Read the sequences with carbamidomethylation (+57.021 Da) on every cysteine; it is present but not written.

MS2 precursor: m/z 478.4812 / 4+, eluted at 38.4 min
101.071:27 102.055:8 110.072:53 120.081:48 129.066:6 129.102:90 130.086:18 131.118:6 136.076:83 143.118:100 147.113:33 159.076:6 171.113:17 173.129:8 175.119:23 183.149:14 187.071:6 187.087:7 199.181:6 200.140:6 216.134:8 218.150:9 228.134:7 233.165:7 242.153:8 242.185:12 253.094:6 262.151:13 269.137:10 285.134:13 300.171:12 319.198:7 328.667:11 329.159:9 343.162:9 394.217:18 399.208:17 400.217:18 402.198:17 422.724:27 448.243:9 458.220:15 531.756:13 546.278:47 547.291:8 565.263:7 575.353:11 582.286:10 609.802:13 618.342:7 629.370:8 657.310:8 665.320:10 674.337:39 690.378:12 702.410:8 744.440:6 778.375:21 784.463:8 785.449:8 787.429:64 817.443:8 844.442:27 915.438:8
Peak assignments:
mz,ion
147.113,y1+ +K
218.150,y2+ +A
319.198,y3+ +T
448.243,y4+ +E
618.342,y6+ +AV
778.375,y7+ +C
915.438,y8+ +H
458.220,y8++
531.756,y9++ +F
609.802,y11++ +GV
216.134,b2+ +SK
402.198,b4+ +GE
565.263,b5+ +Y
129.102,y1-H2O+
130.086,y1-NH3+
200.140,y2-H2O+
665.320,y12-NH3++
101.071,Imm-Q
102.055,Imm-E
110.072,Imm-H
120.081,Imm-F
136.076,Imm-Y
Proposed peptide: SKGEYQGVFHCAVETAK - 99%
Molecular formula: C83H127N23O27S; Monoisotopic mass: 1909.8992 Da; Matched intensity: 43%; Protein: Mitochondrial dicarboxylate carrier (SLC25A10, Q9UBX3); Residues: 230-246; Taxon: Homo sapiens

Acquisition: The sample is from Homo sapiens. Conditions of this sample: material: liver tissue; method: LC-MS/MS, Q Exactive HF. Peptides were fragmented with HCD.